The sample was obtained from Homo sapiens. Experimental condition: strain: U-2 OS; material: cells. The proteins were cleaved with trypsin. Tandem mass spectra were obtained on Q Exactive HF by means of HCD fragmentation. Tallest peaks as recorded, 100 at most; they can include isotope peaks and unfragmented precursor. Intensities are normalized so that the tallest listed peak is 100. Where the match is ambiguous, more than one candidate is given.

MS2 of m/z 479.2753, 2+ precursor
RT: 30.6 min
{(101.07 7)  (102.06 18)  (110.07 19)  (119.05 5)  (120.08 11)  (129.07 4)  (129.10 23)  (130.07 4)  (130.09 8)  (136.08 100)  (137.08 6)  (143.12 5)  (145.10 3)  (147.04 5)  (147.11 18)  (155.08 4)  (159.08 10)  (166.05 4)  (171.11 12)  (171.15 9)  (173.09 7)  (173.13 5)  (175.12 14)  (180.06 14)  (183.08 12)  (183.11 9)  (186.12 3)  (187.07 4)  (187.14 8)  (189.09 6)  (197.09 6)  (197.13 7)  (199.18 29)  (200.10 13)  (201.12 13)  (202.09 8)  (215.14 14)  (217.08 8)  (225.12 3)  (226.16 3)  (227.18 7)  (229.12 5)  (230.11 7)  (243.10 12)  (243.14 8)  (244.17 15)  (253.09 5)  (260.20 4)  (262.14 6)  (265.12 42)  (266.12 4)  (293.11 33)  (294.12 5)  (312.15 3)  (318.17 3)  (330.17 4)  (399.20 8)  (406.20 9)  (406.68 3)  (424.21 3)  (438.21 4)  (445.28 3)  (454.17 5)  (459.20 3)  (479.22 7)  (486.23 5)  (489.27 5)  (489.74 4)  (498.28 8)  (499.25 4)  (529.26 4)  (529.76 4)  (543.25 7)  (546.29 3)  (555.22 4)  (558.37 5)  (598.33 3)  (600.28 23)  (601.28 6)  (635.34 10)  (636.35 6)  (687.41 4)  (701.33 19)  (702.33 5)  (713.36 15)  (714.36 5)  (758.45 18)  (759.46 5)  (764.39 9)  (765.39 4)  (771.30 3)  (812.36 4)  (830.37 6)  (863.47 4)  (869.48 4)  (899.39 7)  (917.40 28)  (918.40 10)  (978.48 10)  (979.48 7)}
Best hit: AQAELNALK
Estimated probability: 90%
Modified residues: none
Molecular formula: C41H72N12O14
Error: +7.3 ppm
Explained intensity: 15%
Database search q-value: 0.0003
Protein's organism: Homo sapiens
Precursor neutral mass: 956.536 Da
What each peak is: immonium Q at 101.07, immonium E at 102.06, y1-H2O+ at 129.10, y1-NH3+ at 130.09, y1+ at 147.11, b2-NH3+ at 183.08, b2+ at 200.10, y2+ at 260.20, y4+ at 445.28, y5+ at 558.37, y6+ at 687.41, y7+ at 758.45, y7+ isotope at 759.46, y8-NH3+ at 869.48
Likely co-fragmented peptide: YELISETGGSHDK (3+), giving y2+ at 262.14, b2+ at 293.11, y3+ at 399.20, b3+ at 406.20, y4+ at 486.23, y5+ at 543.25, y6+ at 600.28, y7+ at 701.33, y8+ at 830.37, y9+ at 917.40